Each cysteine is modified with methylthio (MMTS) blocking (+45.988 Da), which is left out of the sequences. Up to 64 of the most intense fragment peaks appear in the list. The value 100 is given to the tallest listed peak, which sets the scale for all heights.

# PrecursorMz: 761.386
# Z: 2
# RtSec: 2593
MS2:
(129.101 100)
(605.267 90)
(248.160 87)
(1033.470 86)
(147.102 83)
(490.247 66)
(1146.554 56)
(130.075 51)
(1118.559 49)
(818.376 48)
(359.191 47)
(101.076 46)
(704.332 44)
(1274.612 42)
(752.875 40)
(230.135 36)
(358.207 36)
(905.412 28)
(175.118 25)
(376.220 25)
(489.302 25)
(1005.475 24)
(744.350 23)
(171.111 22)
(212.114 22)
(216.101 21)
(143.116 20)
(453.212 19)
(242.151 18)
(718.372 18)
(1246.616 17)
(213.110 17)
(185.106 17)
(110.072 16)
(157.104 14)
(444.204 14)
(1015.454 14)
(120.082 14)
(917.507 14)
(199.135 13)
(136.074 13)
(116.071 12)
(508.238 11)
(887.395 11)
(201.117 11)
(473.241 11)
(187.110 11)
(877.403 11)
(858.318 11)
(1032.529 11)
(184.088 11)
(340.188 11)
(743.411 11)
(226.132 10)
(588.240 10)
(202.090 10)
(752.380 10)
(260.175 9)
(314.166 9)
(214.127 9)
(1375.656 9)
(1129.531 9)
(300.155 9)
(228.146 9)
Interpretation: RAFDDVNSQLQTK 0.99
Modified residues: none | Molecular formula: C64H104N20O23 | Intensity explained: 60% | Bond coverage: 10 of 12 | Observed mass: 1520.757 Da
Matched peaks:
120.082 Imm-F
129.101 y1-18
228.146 b2
242.151 int(QL)
248.160 y2
358.207 y3-18
359.191 y3-17
376.220 y3
444.204 b8-18^2+
453.212 b8^2+
489.302 y4
508.238 b9-18^2+
588.240 b5-17
605.267 b5
704.332 b6
752.380 parent-18^2+
752.875 parent-17^2+
818.376 b7
887.395 b8-18
905.412 b8
917.507 y8
1005.475 a9
1015.454 b9-18
1032.529 y9
1033.470 b9
1118.559 a10
1129.531 b10-17
1146.554 b10
1246.616 a11
1274.612 b11
1375.656 b12

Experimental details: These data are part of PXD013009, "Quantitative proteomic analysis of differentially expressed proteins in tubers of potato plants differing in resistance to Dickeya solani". Sample source (organism): Solanum tuberosum. Peptides were generated by digestion with trypsin. Measurements were performed with Q Exactive as the instrument.